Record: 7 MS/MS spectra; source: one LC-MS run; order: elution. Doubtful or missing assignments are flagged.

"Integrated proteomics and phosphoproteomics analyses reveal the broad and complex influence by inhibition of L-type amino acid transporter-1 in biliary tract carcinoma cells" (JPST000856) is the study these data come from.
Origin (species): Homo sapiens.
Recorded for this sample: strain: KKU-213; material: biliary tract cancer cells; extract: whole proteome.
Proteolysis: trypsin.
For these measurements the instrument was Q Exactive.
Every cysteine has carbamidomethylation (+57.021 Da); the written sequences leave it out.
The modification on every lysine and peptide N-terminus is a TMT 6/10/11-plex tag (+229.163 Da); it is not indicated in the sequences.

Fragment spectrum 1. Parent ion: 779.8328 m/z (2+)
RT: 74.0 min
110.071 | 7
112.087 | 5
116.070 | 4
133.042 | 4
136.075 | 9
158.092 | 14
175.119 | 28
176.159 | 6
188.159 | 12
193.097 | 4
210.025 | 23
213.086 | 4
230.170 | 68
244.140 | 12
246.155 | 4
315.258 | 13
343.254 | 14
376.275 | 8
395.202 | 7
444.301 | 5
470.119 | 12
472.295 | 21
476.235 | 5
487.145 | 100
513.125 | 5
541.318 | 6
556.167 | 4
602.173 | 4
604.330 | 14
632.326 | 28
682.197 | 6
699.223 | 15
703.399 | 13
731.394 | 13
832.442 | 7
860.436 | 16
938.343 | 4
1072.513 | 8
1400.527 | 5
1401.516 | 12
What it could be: no peptide assigned
Precursor neutral mass: 1557.651 Da

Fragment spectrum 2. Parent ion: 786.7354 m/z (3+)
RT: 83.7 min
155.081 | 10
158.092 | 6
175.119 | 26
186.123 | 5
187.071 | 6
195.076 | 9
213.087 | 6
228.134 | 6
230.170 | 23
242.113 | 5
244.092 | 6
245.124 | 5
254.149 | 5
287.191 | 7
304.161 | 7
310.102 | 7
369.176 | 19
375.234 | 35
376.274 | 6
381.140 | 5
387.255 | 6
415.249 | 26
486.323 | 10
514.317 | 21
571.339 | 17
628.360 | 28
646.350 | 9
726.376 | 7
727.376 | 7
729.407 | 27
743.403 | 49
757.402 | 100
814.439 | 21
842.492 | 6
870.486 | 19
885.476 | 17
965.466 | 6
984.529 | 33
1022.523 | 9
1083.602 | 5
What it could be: unidentified
Precursor neutral mass: 2357.184 Da

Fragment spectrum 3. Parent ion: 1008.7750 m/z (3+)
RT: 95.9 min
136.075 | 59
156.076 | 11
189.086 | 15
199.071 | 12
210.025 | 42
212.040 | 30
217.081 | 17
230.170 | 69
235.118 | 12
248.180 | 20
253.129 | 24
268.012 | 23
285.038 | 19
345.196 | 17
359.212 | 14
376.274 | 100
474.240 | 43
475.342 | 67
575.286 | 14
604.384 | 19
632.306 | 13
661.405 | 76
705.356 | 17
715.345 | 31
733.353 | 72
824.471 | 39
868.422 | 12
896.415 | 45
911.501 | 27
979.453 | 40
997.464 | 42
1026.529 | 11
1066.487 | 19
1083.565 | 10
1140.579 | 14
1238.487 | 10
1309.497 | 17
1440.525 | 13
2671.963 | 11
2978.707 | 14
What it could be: {"EDDDGEIDDGEIDDDDLEEGEVK": 0.85, "something unlisted": 0.15}
Monoisotopic mass: 3023.3144 Da
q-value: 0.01
From protein: Zinc finger CCCH domain-containing protein 18 (ZC3H18, Q86VM9)
Location: 189-211
Precursor neutral mass: 3023.303 Da
Assigned peaks: y1 376.274; y2 475.342; y3 604.384; y4 661.405; y14^2 896.415; b1 359.212; b2 474.240; cleaved tag 230.170

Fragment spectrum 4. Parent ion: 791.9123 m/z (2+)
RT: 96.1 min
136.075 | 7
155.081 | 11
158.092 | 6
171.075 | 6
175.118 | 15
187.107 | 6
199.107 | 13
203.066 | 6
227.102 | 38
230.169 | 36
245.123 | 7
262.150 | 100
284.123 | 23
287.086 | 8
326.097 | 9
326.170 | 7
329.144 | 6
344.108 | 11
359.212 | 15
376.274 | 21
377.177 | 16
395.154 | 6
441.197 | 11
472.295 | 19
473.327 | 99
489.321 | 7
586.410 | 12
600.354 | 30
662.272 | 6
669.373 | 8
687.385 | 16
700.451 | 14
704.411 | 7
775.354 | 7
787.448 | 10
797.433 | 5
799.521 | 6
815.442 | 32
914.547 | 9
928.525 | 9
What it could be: unidentified
Precursor neutral mass: 1581.810 Da

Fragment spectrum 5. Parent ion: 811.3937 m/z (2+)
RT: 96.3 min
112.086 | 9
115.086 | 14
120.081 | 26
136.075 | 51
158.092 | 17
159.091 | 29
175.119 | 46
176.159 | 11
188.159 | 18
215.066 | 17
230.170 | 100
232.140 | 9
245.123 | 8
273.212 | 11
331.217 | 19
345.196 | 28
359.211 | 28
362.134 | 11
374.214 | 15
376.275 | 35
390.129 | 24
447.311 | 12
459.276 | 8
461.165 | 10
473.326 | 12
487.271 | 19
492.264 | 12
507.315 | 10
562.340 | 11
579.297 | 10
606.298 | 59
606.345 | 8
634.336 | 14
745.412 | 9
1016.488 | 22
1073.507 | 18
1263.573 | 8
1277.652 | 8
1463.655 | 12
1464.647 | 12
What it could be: none found
Precursor neutral mass: 1620.773 Da

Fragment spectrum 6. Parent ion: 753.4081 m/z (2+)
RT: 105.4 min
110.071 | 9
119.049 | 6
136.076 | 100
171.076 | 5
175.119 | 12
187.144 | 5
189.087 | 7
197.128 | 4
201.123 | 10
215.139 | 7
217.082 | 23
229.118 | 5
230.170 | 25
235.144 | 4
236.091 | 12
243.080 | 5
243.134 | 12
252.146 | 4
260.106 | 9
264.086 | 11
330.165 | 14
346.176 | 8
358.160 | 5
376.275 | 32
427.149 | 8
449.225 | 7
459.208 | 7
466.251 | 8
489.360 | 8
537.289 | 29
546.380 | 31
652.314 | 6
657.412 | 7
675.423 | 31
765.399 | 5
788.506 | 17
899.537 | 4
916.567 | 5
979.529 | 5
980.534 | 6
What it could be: none found
Precursor neutral mass: 1504.802 Da

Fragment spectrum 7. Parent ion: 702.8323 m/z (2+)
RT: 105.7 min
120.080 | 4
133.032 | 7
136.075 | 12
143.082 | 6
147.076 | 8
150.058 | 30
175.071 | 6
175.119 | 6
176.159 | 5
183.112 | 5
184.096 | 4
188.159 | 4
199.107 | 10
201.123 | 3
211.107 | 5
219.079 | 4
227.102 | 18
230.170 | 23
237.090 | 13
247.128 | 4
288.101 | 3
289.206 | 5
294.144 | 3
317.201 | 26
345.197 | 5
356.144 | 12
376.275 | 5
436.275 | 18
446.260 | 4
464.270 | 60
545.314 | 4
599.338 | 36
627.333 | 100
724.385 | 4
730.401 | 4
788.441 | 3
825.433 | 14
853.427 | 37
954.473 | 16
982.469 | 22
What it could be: no reliable match
Precursor neutral mass: 1403.650 Da